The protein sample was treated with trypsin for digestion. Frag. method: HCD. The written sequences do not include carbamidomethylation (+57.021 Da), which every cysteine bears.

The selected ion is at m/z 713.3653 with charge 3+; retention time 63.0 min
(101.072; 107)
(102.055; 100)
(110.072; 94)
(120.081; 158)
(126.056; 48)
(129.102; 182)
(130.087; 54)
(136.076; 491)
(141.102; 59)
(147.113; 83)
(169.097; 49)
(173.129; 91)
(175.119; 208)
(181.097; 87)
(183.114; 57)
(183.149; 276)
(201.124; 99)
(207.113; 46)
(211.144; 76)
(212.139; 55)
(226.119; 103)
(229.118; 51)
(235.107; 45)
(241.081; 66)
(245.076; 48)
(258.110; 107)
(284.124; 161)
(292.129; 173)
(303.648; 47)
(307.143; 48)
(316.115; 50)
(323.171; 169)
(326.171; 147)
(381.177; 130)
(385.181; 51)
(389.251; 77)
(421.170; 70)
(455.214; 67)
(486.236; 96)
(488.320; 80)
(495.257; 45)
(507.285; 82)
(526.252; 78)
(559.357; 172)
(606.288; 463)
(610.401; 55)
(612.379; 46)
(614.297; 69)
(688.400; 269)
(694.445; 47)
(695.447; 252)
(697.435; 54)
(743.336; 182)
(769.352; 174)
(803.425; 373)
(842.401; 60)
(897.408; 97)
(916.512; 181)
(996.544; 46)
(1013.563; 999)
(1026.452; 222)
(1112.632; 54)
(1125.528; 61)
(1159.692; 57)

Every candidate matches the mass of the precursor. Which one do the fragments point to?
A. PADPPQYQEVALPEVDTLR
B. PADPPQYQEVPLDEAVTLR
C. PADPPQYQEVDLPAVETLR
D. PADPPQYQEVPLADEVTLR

B = PADPPQYQEVPLDEAVTLR.

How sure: 0.99
Peaks accounted for: 101.072 is immonium Q, 102.055 is immonium E, 136.076 is immonium Y, 141.102 is a2, 169.097 is b2, 173.129 is int. VT-CO, 175.119 is y1, 183.114 is int. VT-H2O, 183.149 is int. PL-CO, 201.124 is int. VT, 211.144 is int. PL, 226.119 is int. PQ, 229.118 is int. EV, 245.076 is int. DE, 258.110 is int. QE, 284.124 is b3, 292.129 is int. QY, 316.115 is int. DEA, 323.171 is int. PPQ, 326.171 is int. EVP, 381.177 is b4, 389.251 is y3, 421.170 is int. YQE, 455.214 is int. PLDE, 486.236 is int. PPQY, 488.320 is y4, 507.285 is y9++, 526.252 is int. PLDEA, 559.357 is y5, 606.288 is b6, 614.297 is int. PPQYQ, 688.400 is y6, 743.336 is int. PPQYQE, 769.352 is b7, 803.425 is y7, 897.408 is b8, 916.512 is y8, 996.544 is y9-NH3, 1013.563 is y9, 1026.452 is b9, 1112.632 is y10, 1125.528 is b10